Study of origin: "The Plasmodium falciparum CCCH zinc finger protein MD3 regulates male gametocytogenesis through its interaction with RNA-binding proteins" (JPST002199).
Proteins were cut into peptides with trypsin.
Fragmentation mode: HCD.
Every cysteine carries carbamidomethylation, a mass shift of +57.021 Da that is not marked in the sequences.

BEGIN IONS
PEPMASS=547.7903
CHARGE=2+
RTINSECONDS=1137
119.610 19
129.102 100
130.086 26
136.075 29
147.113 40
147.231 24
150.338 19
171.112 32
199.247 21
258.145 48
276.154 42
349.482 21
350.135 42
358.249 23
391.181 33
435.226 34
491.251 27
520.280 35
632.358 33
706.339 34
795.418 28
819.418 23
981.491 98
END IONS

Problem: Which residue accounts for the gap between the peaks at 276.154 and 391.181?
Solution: The residue mass of aspartate (D) is 115.027, which matches the gap of 115.027.

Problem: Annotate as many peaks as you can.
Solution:
y1-H2O 129.102
y1-NH3 130.086
imm Y 136.075
y1 147.113
b2 171.112
y2-H2O 258.145
y2 276.154
internal-GEY 350.135
y3 391.181
y8²⁺ 491.251
y5 632.358
y6 795.418
b7 819.418
y8 981.491

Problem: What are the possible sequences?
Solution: IGEYLKDEK (0.99)

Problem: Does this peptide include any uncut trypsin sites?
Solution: Count: 1. Location: after K6.

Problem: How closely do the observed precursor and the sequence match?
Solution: A theoretical m/z of 547.7900 puts the error at +0.5 ppm.